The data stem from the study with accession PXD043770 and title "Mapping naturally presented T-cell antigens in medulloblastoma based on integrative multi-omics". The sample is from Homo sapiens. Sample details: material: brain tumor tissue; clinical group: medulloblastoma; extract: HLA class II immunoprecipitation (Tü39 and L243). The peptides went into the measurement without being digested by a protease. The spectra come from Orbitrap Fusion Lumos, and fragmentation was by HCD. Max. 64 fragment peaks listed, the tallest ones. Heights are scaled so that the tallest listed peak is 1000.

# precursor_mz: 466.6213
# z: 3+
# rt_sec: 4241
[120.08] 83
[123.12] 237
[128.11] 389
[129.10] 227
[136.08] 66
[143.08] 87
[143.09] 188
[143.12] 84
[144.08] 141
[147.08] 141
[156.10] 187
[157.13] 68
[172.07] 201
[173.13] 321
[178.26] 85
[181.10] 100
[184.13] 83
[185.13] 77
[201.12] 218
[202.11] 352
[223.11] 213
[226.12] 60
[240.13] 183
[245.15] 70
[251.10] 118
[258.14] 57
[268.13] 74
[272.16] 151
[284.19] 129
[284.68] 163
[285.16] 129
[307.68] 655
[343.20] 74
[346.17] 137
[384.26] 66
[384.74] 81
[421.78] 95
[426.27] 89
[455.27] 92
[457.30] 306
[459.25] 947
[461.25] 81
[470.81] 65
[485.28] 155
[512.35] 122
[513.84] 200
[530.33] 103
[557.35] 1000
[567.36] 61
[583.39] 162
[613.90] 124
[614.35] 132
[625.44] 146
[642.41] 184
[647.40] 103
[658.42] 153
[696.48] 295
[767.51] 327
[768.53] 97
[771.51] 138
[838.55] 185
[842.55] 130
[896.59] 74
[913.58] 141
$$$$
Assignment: NGLSLAALKKALAAG
Reliability: 99%
Competing matches: none close
Modifications: none; Calculated monoisotopic mass: 1396.8402 Da; Precursor mass error: +1.3 ppm; Matched intensity: 33%; From protein: Histone H1.5 (H1-5, P16401); Protein positions: 58-72; Protein's organism: Homo sapiens
Peak annotations: y(2) 147.08, y(6) 530.33, y(7) 658.42, y(8) 771.51, y(9) 842.55, y(9)++ 421.78, y(10) 913.58, y(10)++ 457.30, y(11)++ 513.84, y(12)++ 557.35, y(13)++ 613.90, y(14)++ 642.41, b(2) 172.07, b(3) 285.16, b(3)-NH3 268.13, a(2) 144.08, int. GLS-H2O 240.13, int. GLS 258.14, int. SLA 272.16, int. SLAA 343.20, int. AALK 384.26